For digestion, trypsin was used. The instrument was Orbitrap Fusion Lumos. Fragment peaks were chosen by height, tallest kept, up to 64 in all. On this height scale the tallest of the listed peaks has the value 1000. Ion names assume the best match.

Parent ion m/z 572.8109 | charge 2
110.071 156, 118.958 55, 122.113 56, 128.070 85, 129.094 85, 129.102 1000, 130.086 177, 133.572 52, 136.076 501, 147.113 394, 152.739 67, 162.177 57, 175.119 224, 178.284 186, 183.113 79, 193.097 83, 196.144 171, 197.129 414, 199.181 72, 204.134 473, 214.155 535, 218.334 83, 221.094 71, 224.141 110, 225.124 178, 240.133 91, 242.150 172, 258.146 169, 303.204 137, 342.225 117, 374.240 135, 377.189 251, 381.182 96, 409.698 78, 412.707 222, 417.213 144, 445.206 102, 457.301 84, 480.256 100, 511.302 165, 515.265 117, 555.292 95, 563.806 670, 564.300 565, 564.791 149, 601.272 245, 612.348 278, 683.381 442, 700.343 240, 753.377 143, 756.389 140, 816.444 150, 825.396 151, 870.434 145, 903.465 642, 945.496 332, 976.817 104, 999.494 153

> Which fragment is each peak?
y1 = 147.113; y2 = 204.134; y3 = 303.204; y4 = 374.240; y5 = 511.302; y6 = 612.348; y7 = 683.381; y9 = 903.465; b2 = 242.150; y1-H2O = 129.102; y1-NH3 = 130.086; b2-H2O = 224.141; b2-NH3 = 225.124; b4-NH3 = 445.206; b5-H2O = 515.265; b7-H2O = 753.377; b7-H2O 2+ = 377.189; b8-NH3 = 825.396; b8-H2O 2+ = 412.707; a2 = 214.155; p-H2O 2+ = 563.806; p-NH3 2+ = 564.300; internal GY-CO = 193.097; internal GY = 221.094; Imm-H = 110.071; Imm-Y = 136.076

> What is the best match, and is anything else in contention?
QLGYATHAVGK
How sure: confident, 99%

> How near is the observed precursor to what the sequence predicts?
Calculation gives m/z 572.8091, hence an error of +3.1 ppm.